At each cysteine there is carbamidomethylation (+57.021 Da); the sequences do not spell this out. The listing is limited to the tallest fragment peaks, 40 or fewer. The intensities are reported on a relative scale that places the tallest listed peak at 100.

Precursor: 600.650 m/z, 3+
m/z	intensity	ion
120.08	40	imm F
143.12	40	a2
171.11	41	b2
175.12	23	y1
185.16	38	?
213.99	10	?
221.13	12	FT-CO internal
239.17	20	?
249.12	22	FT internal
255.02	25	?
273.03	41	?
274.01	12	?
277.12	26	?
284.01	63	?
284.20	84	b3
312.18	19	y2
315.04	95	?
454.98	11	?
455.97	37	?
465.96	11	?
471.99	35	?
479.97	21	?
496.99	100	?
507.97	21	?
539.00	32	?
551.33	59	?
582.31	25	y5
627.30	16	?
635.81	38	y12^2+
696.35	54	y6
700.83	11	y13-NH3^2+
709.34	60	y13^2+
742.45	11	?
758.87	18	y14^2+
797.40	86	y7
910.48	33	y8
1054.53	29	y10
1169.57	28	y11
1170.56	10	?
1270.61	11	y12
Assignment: GLLVFTDGSITNGNVHR
Confidence: 99%
Elemental formula: C78H126N24O25
Calculated monoisotopic mass: 1798.9326 Da
Protein match: InaD-like protein (PATJ, Q8NI35)
Measured neutral mass: 1798.928 Da
Stretches of unproven order: G1-L2, G8-S9, G13-V15

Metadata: The specimen is from Homo sapiens. The digestion used trypsin. The fragmentation method was HCD.